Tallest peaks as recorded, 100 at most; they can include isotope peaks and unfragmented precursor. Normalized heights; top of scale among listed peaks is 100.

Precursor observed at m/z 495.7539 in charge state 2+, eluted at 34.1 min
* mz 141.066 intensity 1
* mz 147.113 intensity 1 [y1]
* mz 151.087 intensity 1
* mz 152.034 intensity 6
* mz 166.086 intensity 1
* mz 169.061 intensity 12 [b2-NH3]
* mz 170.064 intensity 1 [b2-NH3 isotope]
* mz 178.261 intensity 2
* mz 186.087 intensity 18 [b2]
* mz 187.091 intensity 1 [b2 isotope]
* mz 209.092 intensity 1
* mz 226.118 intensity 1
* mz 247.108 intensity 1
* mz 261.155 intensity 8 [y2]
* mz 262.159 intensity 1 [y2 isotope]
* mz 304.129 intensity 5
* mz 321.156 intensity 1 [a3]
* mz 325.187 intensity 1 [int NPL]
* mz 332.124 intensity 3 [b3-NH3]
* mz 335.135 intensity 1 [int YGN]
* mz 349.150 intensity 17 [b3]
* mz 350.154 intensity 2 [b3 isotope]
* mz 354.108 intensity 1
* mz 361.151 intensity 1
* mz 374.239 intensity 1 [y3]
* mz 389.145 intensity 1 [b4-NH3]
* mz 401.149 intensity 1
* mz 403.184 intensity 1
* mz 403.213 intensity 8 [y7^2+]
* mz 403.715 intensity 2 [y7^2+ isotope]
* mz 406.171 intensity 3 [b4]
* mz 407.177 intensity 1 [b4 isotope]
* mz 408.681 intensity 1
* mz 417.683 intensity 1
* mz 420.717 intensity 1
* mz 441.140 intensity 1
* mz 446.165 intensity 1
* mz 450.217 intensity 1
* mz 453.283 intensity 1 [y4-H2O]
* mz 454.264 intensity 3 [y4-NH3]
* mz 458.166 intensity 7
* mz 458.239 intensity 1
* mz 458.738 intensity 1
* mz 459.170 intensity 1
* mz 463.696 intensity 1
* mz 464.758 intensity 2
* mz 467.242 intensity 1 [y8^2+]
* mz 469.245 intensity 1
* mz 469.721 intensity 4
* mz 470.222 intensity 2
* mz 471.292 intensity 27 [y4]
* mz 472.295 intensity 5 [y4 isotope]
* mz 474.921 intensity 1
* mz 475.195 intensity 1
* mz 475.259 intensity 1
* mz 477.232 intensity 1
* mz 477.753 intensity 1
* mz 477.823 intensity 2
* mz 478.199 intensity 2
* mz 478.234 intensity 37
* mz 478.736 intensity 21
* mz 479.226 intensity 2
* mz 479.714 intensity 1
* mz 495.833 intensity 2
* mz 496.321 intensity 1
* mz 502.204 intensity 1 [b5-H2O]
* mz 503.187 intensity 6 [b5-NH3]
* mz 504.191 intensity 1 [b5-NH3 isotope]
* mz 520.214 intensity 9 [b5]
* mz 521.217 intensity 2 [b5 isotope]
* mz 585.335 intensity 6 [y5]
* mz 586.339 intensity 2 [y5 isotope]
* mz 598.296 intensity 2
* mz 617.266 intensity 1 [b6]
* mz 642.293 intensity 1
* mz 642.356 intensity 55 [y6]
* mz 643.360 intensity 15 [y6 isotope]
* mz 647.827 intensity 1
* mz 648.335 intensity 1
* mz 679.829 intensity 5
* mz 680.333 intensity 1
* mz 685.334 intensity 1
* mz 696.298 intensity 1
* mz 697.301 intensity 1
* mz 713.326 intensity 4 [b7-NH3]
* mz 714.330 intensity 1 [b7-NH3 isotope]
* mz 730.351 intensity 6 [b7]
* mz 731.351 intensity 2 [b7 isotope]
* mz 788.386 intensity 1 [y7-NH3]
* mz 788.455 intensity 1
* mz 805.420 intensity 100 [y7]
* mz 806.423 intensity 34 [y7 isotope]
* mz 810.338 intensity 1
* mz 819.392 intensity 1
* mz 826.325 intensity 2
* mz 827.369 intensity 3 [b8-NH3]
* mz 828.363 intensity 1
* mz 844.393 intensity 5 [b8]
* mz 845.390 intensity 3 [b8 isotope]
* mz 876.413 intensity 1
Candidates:
- GQYGNPLNK - 0.99
Modifications: none
Calculated monoisotopic mass: 989.4930 Da
Matched intensity: 75%
Bonds covered: 8 of 8
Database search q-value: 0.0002
Protein match: Disintegrin and metalloproteinase domain-containing protein 10 (ADAM10, O14672)
Organism: Homo sapiens

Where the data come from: Species sampled: Homo sapiens. Sample conditions: material: brain tumor tissue; clinical group: medulloblastoma; extract: HLA class I immunoprecipitation (W6/32). These peptides were analyzed without prior protease digestion. Fragmentation: CID; instrument: Orbitrap Fusion Lumos.